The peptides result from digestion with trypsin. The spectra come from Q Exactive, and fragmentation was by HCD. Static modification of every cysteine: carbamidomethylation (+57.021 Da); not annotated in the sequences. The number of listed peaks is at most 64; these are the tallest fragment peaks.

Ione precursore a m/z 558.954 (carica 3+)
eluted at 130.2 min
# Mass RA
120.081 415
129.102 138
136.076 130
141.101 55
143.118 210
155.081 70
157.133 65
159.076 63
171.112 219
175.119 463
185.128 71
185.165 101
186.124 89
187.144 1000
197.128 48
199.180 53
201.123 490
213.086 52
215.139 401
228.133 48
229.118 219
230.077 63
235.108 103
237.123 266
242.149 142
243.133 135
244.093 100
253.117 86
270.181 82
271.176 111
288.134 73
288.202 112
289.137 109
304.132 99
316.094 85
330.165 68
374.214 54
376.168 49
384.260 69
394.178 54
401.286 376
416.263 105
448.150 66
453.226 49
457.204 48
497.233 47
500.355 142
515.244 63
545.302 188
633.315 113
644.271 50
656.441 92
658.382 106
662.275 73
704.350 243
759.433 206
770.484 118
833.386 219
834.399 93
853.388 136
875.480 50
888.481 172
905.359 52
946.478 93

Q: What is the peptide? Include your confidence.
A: TLDQGM(ox)AGDNVGVLLR (confidence 0.99)

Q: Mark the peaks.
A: y1+ at 175.12; a2+ at 187.14; b2-H2O+ at 197.13; b2+ at 215.14; internal-AGD at 244.09; internal-GVL at 270.18; y2-NH3+ at 271.18; y2+ at 288.20; b3+ at 330.17; y3-NH3+ at 384.26; y3+ at 401.29; internal-DQGM(ox) at 448.15; b5-H2O+ at 497.23; y4+ at 500.36; b5+ at 515.24; b6-H2O+ at 644.27; y6+ at 656.44; b6+ at 662.28; y7+ at 770.48; b9+ at 905.36

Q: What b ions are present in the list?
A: b2, b3, b5, b6 and b9.

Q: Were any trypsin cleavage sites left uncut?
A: Missed sites: 0.

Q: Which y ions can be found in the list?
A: y1, y2, y3, y4, y6 and y7.

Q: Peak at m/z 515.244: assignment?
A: m/z 515.244 is due to b5+, that is, the first 5 residues (TLDQG), charge 1+.